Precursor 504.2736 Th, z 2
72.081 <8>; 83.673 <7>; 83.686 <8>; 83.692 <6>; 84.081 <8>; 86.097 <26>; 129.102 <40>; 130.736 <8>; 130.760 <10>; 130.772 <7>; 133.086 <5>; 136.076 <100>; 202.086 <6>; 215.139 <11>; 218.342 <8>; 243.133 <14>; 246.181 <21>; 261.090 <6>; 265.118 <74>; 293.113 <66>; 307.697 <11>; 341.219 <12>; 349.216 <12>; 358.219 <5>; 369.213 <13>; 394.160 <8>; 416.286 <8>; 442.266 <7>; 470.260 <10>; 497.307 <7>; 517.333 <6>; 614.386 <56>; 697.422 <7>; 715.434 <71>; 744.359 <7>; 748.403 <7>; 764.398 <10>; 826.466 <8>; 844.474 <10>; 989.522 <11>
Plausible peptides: {"YETPTGIKV": "99%"}
Elemental formula: C46H74N10O15
Monoisotopic mass: 1006.5335 Da
Mass error: -0.9 ppm
Share of listed intensity explained: 73%
Bonds covered: 6 of 8
Protein: Trafficking protein particle complex subunit 1 (TRAPPC1, Q9Y5R8)
Location: 74-82
Protein's organism: Homo sapiens
Observed mass: 1006.533 Da
Residues whose order the peaks leave open: G6-I7, K8-V9
Peak labels: 246.18 (y2); 416.29 (y4); 517.33 (y5); 614.39 (y6); 307.70 (y6++); 715.43 (y7); 358.22 (y7++); 844.47 (y8); 293.11 (b2); 394.16 (b3); 697.42 (y7-H2O); 349.22 (y7-H2O++); 826.47 (y8-H2O); 744.36 (b7-H2O); 265.12 (a2); 369.21 (int PTGI); 497.31 (int PTGIK); 72.08 (imm. V); 84.08 (imm. K-NH3); 86.10 (imm. L/I); 136.08 (imm. Y)

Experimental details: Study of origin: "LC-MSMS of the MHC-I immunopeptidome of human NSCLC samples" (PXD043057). The specimen is from Homo sapiens. Undigested sample; no protease applied. The peptides were measured on orbitrap.